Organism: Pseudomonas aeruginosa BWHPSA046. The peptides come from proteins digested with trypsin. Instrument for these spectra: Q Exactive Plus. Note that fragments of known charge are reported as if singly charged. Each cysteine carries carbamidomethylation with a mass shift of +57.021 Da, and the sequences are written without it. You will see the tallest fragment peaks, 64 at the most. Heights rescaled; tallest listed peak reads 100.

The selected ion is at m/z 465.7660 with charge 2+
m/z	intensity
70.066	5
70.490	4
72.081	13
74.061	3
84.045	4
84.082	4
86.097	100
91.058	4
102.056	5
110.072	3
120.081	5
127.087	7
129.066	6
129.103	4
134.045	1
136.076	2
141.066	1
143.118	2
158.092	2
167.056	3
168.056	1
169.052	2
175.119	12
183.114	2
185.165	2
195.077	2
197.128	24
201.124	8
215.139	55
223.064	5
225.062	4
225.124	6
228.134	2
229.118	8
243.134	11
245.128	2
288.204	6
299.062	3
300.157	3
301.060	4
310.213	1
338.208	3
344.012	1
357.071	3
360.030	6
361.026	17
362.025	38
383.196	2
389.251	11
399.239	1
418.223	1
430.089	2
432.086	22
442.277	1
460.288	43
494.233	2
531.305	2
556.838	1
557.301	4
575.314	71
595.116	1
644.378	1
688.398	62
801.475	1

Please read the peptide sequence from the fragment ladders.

The precursor appears at m/z 465.7660 with charge 2+; its neutral mass is 929.517 Da.

From a start of water plus a proton (19.018), the y ions read from the C-terminal end:
y1 175.119: +156.101 = R
y2 288.204: +113.085 = L/I
y3 389.251: +101.047 = T
y4 460.288: +71.037 = A
y5 575.314: +115.026 = D
y6 688.398: +113.084 = L/I
y7 801.475: +113.077 = L/I
Step from the final y ion to the whole peptide (MH+): 129.05 = E

Match: EILDATLR, calculated mass 929.518 Da. The masses do not tell L from I, so that choice is not read from the ladders.

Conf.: 0.99
Peak identities: immonium T 74.061; immonium E-H2O 84.045; immonium L/I 86.097; a1 102.056; y1-NH3 158.092; y1 175.119; int. LD-CO 201.124; a2 215.139; b2-H2O 225.124; int. LD 229.118; b2 243.134; y2 288.204; int. LDA 300.157; b3-H2O 338.208; y3 389.251; y4-H2O 442.277; y4 460.288; y5-H2O 557.301; y5 575.314; y6 688.398; y7 801.475